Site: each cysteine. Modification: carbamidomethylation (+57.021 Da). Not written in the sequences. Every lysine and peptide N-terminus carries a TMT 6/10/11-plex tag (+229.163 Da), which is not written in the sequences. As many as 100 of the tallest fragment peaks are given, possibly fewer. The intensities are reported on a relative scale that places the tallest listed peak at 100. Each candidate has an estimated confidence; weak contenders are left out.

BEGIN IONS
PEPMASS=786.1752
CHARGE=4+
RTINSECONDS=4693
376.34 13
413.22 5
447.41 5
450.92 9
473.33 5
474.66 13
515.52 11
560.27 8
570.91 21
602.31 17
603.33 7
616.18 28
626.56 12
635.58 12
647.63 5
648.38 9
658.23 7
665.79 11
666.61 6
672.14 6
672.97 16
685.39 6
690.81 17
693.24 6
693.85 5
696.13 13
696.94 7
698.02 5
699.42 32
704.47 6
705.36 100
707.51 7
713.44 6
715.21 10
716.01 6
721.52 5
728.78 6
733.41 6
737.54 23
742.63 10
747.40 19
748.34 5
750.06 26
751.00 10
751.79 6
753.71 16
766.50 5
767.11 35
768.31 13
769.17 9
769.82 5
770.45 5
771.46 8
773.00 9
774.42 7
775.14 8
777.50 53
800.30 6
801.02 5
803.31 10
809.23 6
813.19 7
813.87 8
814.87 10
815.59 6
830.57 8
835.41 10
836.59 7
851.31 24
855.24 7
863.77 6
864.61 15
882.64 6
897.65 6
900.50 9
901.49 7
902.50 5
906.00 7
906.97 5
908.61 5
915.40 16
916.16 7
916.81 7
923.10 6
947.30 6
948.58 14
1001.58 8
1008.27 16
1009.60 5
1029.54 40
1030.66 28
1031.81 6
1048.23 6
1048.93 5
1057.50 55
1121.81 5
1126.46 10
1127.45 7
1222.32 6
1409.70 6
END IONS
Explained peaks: 376.34 y1 +K; 602.31 y3 +PE; 570.91 y5++ +KT(ph); 635.58 y6++ +E; 699.42 y7++ +Q; 750.06 y8++ +T; 851.31 y10++ +TT; 915.40 y11++ +E; 672.97 y13+++ +SV; 1057.50 y14++ +P; 705.36 y14+++; 900.50 b6; 450.92 b6++; 1029.54 b7 +E; 1126.46 b8 +P; 685.39 y4-H3PO4; 1001.58 b16++ or a7; 1008.27 y14-H3PO4++ or y13++; 603.33 y3 isotope; 1030.66 b7 isotope; 1127.45 b8 isotope
First choice: ITLTEIEPSVETTTQEKT(ph)PEK
Match probability: 98%
Calculated mass: 3140.6714 Da
Mass error: +0.1 ppm
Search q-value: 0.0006
Stretches of unproven order: I1-I6, S9-V10, K17-T18, P19-E20

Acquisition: Source species: Homo sapiens. Sample conditions: strain: HEK293T; material: cells; extract: phosphopeptide enrichment (Fe-NTA); fraction: 6. The peptides come from proteins digested with trypsin. Fragmentation: CID; instrument: Orbitrap Fusion Lumos. The fragment scans are low resolution (about ±0.5 m/z).